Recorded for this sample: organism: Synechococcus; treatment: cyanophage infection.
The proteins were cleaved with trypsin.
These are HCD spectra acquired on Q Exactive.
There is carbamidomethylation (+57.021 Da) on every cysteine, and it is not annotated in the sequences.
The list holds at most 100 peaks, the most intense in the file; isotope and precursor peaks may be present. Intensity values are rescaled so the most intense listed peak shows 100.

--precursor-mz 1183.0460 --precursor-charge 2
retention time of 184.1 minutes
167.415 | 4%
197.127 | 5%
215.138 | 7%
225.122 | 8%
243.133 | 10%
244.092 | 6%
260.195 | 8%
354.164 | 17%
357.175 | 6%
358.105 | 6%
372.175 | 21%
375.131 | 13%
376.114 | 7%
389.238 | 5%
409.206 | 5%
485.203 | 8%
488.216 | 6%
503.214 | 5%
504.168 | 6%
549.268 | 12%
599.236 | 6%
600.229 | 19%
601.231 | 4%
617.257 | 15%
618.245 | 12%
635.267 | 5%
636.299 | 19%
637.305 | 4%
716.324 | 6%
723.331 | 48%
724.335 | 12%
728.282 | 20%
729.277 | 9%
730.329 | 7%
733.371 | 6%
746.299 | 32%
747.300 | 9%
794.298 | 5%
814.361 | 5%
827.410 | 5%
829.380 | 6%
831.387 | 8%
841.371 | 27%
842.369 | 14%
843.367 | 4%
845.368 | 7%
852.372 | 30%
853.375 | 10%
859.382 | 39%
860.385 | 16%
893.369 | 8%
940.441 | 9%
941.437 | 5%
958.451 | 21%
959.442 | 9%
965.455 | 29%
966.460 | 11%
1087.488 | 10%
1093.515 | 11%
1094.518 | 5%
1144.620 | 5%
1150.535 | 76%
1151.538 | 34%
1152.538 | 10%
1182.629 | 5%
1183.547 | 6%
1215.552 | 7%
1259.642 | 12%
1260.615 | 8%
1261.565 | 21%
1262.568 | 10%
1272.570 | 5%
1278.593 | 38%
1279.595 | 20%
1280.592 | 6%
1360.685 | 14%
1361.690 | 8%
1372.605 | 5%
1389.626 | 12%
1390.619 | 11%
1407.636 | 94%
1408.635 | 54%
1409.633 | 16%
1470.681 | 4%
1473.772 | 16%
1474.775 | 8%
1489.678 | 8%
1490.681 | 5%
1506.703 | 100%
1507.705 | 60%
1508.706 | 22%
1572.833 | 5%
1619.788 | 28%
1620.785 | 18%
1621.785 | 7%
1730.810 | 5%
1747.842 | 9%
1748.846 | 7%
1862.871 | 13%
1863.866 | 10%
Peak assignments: 260.195 [y_2], 389.238 [y_3], 549.268 [y_4], 636.299 [y_5], 723.331 [y_6], 852.372 [y_7], 965.455 [y_8], 1093.515 [y_9], 1150.535 [y_10], 1278.593 [y_11], 1407.636 [y_12], 1506.703 [y_13], 1619.788 [y_14], 1747.842 [y_15], 1862.871 [y_16], 243.133 [b_2], 372.175 [b_3], 503.214 [b_4], 618.245 [b_5], 746.299 [b_6], 859.382 [b_7], 958.451 [b_8], 1087.488 [b_9], 1215.552 [b_10], 1272.570 [b_11], 1261.565 [y_11-NH3], 1389.626 [y_12-H2O], 1489.678 [y_13-NH3], 1730.810 [y_15-NH3], 225.122 [b_2-H2O], 354.164 [b_3-H2O], 485.203 [b_4-H2O], 600.229 [b_5-H2O], 728.282 [b_6-H2O], 841.371 [b_7-H2O], 940.441 [b_8-H2O], 215.138 [a_2], 831.387 [a_7], 244.092 [internal-DQ], 357.175 [internal-DQI], 358.105 [internal-EMD-H2O], 375.131 [internal-MDQ], 376.114 [internal-EMD], 488.216 [internal-MDQI], 601.231 [b_5-H2O 13C], 637.305 [y_5 13C], 724.335 [y_6 13C], 747.300 [b_6 13C], 842.369 [b_7-H2O 13C], 843.367 [b_7-H2O 13C2], 853.375 [y_7 13C], 860.385 [b_7 13C], 941.437 [b_8-H2O 13C], 966.460 [y_8 13C], 1094.518 [y_9 13C], 1151.538 [y_10 13C], 1152.538 [y_10 13C2], 1262.568 [y_11-NH3 13C], 1279.595 [y_11 13C], 1280.592 [y_11 13C2], 1390.619 [y_12-H2O 13C], 1408.635 [y_12 13C], 1409.633 [y_12 13C2], 1490.681 [y_13-NH3 13C], 1507.705 [y_13 13C], 1508.706 [y_13 13C2], 1620.785 [y_14 13C], 1621.785 [y_14 13C2], 1748.846 [y_15 13C], 1863.866 [y_16 13C]
Suggested sequence: ELEMDQIVEQGQLESSCEIK
How sure: 99%
Other possibilities: none
Formula: C97H161N25O39S2
Calculated mass: 2364.0825 Da
Error: -2.1 ppm
Backbone bonds with an ion: 17 of 19
Observed mass: 2364.077 Da
Order taken from the database: E1-L2, I19-K20